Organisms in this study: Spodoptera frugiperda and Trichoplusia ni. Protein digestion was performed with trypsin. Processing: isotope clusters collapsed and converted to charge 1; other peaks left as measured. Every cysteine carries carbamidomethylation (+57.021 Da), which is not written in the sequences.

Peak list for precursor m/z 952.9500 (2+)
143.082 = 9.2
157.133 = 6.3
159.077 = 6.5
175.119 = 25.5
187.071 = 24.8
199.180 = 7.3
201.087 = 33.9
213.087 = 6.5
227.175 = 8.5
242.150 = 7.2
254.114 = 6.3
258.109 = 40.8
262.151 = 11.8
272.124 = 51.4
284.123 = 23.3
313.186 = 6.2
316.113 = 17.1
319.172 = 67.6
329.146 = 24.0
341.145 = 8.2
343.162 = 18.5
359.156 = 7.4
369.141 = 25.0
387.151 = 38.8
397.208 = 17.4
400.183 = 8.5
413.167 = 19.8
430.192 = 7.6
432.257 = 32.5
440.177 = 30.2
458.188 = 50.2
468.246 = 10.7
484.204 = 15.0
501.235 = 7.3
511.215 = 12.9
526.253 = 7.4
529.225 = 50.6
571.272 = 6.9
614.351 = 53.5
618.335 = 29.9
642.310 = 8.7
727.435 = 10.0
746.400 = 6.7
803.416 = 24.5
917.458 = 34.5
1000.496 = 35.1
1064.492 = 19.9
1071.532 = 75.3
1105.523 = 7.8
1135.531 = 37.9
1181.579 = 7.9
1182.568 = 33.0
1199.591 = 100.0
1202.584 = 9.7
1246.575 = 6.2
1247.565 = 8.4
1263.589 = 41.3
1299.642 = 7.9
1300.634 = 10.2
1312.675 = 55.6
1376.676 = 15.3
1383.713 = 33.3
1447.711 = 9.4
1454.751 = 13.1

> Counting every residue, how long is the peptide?
Length: 18 residues.

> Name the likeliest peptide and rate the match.
ADAEAAIQAM(ox)NGQWLGSR, probability 99%

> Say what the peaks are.
175.12 (y1), 262.15 (y2), 319.17 (y3), 432.26 (y4), 618.34 (y5), 746.40 (y6), 803.42 (y7), 917.46 (y8), 1064.49 (y9), 1135.53 (y10), 1263.59 (y11), 1376.68 (y12), 1447.71 (y13), 187.07 (b2), 258.11 (b3), 387.15 (b4), 458.19 (b5), 529.23 (b6), 642.31 (b7), 1000.50 (y9-CH4SO), 1071.53 (y10-CH4SO), 1199.59 (y11-CH4SO), 1246.58 (y11-NH3), 1312.68 (y12-CH4SO), 1383.71 (y13-CH4SO), 1454.75 (y14-CH4SO), 369.14 (b4-H2O), 440.18 (b5-H2O), 511.22 (b6-H2O), 159.08 (a2), 359.16 (a4), 430.19 (a5), 143.08 (int. AA), 201.09 (int. AE), 242.15 (int. IQ), 254.11 (int. AEA-H2O), 272.12 (int. AEA), 313.19 (int. AIQ), 316.11 (int. DAE), 343.16 (int. AEAA)

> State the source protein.
Nucleolysin TIAR isoform X1 (LOC118275423, A0A2H1WI71, Spodoptera frugiperda), residues 148 to 165; it is shared, with other genes numbering 2.

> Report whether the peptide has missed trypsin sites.
No site was missed.

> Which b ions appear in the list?
b2, b3, b4, b5, b6 and b7.

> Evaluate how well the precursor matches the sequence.
theoretical_mz=952.9496; error=+0.4 ppm.